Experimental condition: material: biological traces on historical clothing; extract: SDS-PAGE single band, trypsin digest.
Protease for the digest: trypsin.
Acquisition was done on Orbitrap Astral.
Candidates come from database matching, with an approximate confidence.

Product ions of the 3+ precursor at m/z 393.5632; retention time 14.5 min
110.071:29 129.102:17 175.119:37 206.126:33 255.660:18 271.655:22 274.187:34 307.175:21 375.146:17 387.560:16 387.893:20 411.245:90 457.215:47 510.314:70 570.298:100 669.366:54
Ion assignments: 110.071 (Imm-H), 175.119 (y1), 206.126 (y3++), 255.660 (y4++), 274.187 (y2), 387.560 (precursor-H2O+++), 387.893 (precursor-H2O+++ iso1), 411.245 (y3), 457.215 (b4), 510.314 (y4), 570.298 (b5), 669.366 (b6)
Proposed peptide: QRGDLVVHVR
Match probability: 0.99
Error: -0.2 ppm
Share of listed intensity explained: 88%
Bond coverage: 6 of 9
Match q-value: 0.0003
Measured neutral mass: 1177.668 Da
Order not shown by the fragments: Q1-D4